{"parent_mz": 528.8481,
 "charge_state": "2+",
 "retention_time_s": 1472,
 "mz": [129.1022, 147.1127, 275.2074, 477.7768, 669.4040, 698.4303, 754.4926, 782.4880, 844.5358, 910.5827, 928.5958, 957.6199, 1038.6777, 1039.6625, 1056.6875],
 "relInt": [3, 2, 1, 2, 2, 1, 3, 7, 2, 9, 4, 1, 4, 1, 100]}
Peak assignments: 147.1127 [y1 +K] | 275.2074 [y2 +K] | 844.5358 [y7] | 957.6199 [y8 +L] | 669.4040 [b6] | 782.4880 [b7 +I] | 910.5827 [b8 +K] | 129.1022 [y1-H2O] | 754.4926 [a7] | 1056.6875 [parent]
Peptide: VLARTQIKK (99%)
Formula: C47H89N15O12
Precursor error: +0.1 ppm
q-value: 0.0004
Organism: Homo sapiens
Measured neutral mass: 1055.682 Da

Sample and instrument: Species sampled: Homo sapiens. Recorded for this sample: strain: Jurkat; material: cells; health: T-cell acute lymphoblastic leukemia; treatment: lysis with sodium deoxycholate; dose: 0.25% (w/v); extract: HLA class I immunoprecipitation (W6/32); fraction: pooled even fractions. The peptides under study were measured in the absence of a protease digestion step. Note that the instrument was Orbitrap Fusion Lumos.